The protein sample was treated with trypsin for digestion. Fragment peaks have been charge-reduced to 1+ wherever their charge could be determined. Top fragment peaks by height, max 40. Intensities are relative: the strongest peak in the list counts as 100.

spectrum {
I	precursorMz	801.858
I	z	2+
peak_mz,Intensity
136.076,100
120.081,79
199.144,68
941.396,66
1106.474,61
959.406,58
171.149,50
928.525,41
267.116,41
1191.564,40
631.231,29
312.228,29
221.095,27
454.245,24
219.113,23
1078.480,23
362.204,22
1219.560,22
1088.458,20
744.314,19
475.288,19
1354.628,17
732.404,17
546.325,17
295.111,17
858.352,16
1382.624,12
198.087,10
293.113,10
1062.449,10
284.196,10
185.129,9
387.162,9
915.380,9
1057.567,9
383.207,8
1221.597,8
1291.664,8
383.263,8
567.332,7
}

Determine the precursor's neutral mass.
(m/z − 1.00728) × 2 = 1601.701 Da.

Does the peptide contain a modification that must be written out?
Modifications to report: none.

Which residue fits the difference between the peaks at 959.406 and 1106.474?
The match is phenylalanine (F): gap 147.068, residue mass 147.068.

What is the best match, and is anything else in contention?
RDDEDINTFIYMA
Confidence in the match: very strong, 99%

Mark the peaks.
mz,ion
136.08,imm(Y)
120.08,imm(F)
941.40,b8-H2O
1106.47,b9
959.41,b8
267.12,internal YM-CO
1191.56,a10
631.23,b5
221.10,y2
1078.48,a9
1219.56,b10
1088.46,b9-H2O
744.31,b6
1354.63,a11
295.11,internal YM
858.35,b7
1382.62,b11
387.16,b3

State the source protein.
Cullin-5 (SFRICE_001665, A0A2H1VHL8, Spodoptera frugiperda), residues 772 to 784 (shared; other genes: 2).

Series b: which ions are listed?
b3, b5, b6, b7, b8, b9, b10 and b11.

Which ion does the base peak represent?
The peak at m/z 136.076 belongs to imm(Y), i.e. the immonium ion of tyrosine.